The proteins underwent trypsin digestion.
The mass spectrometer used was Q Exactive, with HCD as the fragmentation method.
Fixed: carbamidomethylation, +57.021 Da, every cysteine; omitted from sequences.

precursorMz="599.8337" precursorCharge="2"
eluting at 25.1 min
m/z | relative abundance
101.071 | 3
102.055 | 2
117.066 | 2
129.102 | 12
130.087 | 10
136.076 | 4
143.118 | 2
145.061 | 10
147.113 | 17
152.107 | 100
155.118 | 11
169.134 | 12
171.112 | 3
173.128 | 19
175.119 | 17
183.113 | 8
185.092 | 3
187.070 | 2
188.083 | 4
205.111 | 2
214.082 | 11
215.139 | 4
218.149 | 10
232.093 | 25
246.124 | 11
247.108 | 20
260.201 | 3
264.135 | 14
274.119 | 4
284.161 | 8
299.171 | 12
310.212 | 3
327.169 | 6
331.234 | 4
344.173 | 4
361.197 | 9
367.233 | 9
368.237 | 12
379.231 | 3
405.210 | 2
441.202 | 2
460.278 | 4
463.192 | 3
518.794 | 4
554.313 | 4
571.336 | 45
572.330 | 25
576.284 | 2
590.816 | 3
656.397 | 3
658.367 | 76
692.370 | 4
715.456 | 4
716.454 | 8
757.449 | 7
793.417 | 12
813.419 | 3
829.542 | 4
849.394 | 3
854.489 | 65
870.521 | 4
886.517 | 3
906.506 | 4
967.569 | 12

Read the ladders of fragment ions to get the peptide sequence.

The precursor is at m/z 599.8337, its charge is 2+, and its neutral mass is 1197.653 Da.

The y series is read from the C-terminus and starts from water plus a proton (19.018):
y1 175.119: +156.101 = R
y2 361.197: +186.078 = W
y4 571.336: +210.139 = a gap that fits L/I + P (order open)
y5 658.367: +87.031 = S
y? 854.489: +196.122 = a gap that fits P + V (order open)
y? 967.569: +113.080 = L/I
From the final y ion to the full peptide (MH+): 231.09 = an unassigned stretch

For the b series, read from the N-terminus and start from a proton (1.007):
b2 145.061: +144.054 = a gap that fits G + S (order open)
b3 232.093: +87.032 = S

Together the steps give [144.054]SL[196.122]S[210.139]WR, with each open stretch written as its mass. L is written for L/I.

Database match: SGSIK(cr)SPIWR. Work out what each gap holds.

144.054 Da is SG, whose residues add up to 144.053.
196.122 Da is K(cr), whose residues add up to 196.121.
210.139 Da is PI, whose residues add up to 210.137.
Its calculated mass is 1197.651 Da, and the precursor gives 1197.653.

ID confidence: 99%
Ion assignments: y5 658.367, y6 854.489, y4 571.336, b3 232.093, y1 175.119, y7 967.569, b3-H2O 214.082, b2 145.061, y2 361.197, int(K(cr)S) 284.161, b4-H2O 327.169, y2-NH3 344.173, y4-NH3 554.313, int(SP) 185.092, int(IK(cr)) 310.212, a2 117.066